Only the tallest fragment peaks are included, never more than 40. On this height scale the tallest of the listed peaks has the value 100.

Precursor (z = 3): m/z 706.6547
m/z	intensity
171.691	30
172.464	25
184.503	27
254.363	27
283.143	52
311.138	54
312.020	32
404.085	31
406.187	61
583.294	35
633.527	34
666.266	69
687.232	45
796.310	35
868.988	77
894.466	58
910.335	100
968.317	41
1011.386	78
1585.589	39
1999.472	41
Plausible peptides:
1. FYEPTVLTGVTDEMEC(cam)AR (prob. 0.90)
Mods: carbamidomethylation on C16
Calculated monoisotopic mass: 2116.9445 Da
Precursor mass error: -1.1 ppm
Bonds covered: 5 of 17
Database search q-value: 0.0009
From protein: Putative succinate-semialdehyde dehydrogenase [NADP(+)] (gabD2, A0R4Q0)
Protein's organism: Mycolicibacterium smegmatis
Measured neutral mass: 2116.942 Da
Explained peaks: 283.143: a2 | 311.138: b2 | 406.187: y3 | 666.266: y5 | 910.335: y7 | 1011.386: y8

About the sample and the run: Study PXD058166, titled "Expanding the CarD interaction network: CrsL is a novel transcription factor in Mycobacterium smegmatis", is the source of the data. Sampled organism(s): Mycolicibacterium smegmatis. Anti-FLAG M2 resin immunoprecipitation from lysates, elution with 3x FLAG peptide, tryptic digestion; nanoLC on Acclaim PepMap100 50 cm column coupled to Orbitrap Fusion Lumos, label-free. Sample details: material: cells; genotype: CarD-FLAG; treatment: anhydrotetracycline induction; dose: 1 ng/mL anhydrotetracycline; time: stationary phase (24 h); medium: Middlebrook 7H9 with 0.2% glycerol and 0.05% Tween 80; extract: anti-FLAG immunoprecipitation eluate. Proteins were digested with trypsin. Fragmentation was carried out by HCD, with Orbitrap Fusion Lumos as the instrument.